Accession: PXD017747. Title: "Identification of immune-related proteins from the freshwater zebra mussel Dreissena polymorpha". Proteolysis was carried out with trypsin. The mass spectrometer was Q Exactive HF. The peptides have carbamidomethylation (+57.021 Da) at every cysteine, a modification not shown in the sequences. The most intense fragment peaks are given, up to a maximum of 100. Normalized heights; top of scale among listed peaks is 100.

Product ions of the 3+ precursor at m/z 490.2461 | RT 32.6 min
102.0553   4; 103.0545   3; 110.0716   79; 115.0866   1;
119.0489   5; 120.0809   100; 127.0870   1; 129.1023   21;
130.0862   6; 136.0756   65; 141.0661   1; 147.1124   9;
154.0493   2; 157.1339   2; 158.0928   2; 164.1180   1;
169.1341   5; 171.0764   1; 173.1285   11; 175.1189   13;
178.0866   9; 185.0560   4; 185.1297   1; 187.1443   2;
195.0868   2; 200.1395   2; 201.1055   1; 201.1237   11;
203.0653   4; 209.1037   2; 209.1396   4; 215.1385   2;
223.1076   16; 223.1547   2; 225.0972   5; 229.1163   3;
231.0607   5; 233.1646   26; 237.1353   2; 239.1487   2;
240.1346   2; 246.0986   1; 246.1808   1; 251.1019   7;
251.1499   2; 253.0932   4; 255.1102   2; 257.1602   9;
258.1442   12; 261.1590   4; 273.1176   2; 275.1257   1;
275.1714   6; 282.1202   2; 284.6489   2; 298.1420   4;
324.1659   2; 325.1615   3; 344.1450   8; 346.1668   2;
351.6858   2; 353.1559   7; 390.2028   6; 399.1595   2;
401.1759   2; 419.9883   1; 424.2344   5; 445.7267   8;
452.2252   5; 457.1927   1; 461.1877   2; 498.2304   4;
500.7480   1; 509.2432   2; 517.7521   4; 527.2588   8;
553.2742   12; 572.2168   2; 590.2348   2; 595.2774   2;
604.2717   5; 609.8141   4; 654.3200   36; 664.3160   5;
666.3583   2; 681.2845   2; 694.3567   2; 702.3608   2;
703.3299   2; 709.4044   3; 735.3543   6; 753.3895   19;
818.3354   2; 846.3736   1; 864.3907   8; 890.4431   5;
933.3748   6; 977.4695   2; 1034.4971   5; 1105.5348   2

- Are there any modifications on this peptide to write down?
  Nope.

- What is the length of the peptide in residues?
  It has 14 residues.

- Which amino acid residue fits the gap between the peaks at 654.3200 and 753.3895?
  Delta = 99.0695; match: valine (V) (residue mass 99.0684).

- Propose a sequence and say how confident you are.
  YSIAGSHVYTSGAR (0.99)

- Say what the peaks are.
  immonium H 110.0716; immonium Y 136.0756; int(IA-28) 157.1339; y(1)-17 158.0928; int(SI-28) 173.1285; y(1) 175.1189; int(IA) 185.1297; int(SI) 201.1237; int(HV-28) 209.1396; a(2) 223.1076; int(SH) 225.0972; int(HV) 237.1353; b(2) 251.1019; int(GSH) 282.1202; int(SHV) 324.1659; int(AGSH) 353.1559; y(4) 390.2028; y(8)^2 445.7267; y(10)-17^2 509.2432; y(10)^2 517.7521; y(11)^2 553.2742; y(12)^2 609.8141; y(6) 654.3200; y(7) 753.3895; y(8) 890.4431; y(9) 977.4695; y(10) 1034.4971; y(11) 1105.5348

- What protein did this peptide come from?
  Uncharacterized protein (DPMN_031324, A0A9D4RH80), residues 2618 to 2631.

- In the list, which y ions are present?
  y1, y4, y6, y7, y8, y9, y10, y11 and y12.

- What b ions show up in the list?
  b2.